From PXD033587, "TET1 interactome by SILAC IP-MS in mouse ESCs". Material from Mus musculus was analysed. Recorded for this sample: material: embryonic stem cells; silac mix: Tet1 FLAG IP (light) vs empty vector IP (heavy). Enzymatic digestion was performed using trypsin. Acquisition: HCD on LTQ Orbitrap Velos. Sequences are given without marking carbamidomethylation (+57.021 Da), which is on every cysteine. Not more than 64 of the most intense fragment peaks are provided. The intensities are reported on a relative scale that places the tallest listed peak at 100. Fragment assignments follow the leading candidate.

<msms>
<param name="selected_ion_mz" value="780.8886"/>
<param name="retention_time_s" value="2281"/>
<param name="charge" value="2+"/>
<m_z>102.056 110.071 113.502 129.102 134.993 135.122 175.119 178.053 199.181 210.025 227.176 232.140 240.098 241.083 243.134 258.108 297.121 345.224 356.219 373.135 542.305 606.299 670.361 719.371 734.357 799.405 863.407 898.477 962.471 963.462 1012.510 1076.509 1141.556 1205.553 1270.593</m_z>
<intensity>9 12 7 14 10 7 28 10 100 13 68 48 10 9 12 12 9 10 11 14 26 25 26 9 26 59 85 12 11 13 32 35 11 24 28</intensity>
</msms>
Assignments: 175.119 is y1+, 232.140 is y2+, 345.224 is y3+, 606.299 is y5+, 734.357 is y6+, 863.407 is y7+, 962.471 is y8+, 1076.509 is y9+, 1205.553 is y10+, 227.176 is b2+, 356.219 is b3+, 542.305 is y5-CH4SO+, 670.361 is y6-CH4SO+, 799.405 is y7-CH4SO+, 898.477 is y8-CH4SO+, 1012.510 is y9-CH4SO+, 1141.556 is y10-CH4SO+, 1270.593 is y11-CH4SO+, 199.181 is a2+, 240.098 is EQ-H2O internal, 243.134 is LE internal, 258.108 is EQ internal, 373.135 is EEN internal, 102.056 is imm E
Suggested sequence: LLEENVEQNM(ox)IGR, secure, 99%
Modifications: oxidation on M10
Monoisotopic mass: 1559.7614 Da
Cleavages seen: 10 of 12
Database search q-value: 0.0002
Source protein: Probable helicase senataxin (Setx, A2AKX3)
Species: Mus musculus
Order not fixed by the main ion series: N9-M10